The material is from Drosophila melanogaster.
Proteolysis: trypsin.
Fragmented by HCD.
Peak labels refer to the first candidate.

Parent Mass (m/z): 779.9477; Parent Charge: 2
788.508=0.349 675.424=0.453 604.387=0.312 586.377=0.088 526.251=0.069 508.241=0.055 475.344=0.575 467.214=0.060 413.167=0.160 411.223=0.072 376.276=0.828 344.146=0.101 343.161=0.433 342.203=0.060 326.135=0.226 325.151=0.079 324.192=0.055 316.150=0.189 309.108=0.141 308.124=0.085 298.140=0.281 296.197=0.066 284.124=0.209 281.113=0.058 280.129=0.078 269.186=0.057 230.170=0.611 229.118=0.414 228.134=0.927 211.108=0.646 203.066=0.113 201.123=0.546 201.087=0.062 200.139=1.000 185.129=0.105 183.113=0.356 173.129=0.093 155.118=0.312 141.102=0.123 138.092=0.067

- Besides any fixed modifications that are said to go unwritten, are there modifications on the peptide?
  Yes. The peptide carries the following: a TMT 6/10/11-plex tag on K12.

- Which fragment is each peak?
  173.129  int SI-CO
183.113  int SI-H2O
185.129  int IA
200.139  a2
201.087  int AE
201.123  int SI
203.066  int DS
211.108  b2-NH3
228.134  b2
229.118  int LD
230.170  intact tag
298.140  int LDS-H2O
316.150  int LDS
325.151  b3-H2O
326.135  b3-NH3
342.203  int LDL
343.161  b3
344.146  int DLD
376.276  y1
475.344  y2
586.377  y3-H2O
604.387  y3
675.424  y4
788.508  y5

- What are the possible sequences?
    NLDLDSIIAEVK(tmt) 99%